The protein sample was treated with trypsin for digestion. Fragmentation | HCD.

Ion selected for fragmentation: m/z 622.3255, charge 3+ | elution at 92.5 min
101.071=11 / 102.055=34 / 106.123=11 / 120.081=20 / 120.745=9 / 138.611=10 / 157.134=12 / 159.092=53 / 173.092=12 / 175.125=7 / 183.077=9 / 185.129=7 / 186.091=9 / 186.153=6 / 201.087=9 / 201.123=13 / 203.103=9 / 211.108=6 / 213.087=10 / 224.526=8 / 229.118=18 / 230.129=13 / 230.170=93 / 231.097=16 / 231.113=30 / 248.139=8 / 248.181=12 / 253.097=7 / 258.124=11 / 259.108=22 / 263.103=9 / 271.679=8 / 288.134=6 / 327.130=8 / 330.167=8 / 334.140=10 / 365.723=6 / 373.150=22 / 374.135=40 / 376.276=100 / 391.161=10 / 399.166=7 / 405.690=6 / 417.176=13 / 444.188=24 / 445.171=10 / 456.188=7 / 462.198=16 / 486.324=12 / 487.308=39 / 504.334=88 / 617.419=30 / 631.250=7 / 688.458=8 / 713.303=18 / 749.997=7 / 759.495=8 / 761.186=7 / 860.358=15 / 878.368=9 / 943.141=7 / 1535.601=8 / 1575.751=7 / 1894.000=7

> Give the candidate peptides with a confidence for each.
QFDAWTEVEAALQK[+229.1629]
Confidence: firm

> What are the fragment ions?
101.071  a1
102.055  imm. E
120.081  imm. F
157.134  int. AL-CO
159.092  imm. W
173.092  int. EA-CO
183.077  int. EA-H2O
185.129  int. AL
201.087  int. EA
201.123  int. EV-CO
203.103  int. TE-CO
211.108  int. EV-H2O
213.087  int. TE-H2O
229.118  int. EV
230.170  whole tag
231.097  int. TE
248.139  a2
258.124  b2-H2O
259.108  b2-NH3
263.103  int. FD
288.134  int. WT
330.167  int. TEV
334.140  int. FDA
373.150  b3-H2O
374.135  b3-NH3
376.276  y1
391.161  b3
399.166  int. WTE-H2O
417.176  int. WTE
444.188  b4-H2O
445.171  b4-NH3
462.198  b4
486.324  y2-H2O
487.308  y2-NH3
504.334  y2
617.419  y3
631.250  b5-NH3
688.458  y4
759.495  y5
860.358  b7-H2O
878.368  b7

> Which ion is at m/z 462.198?
The ion b4 accounts for m/z 462.198: the first 4 residues (QFDA), charge 1+.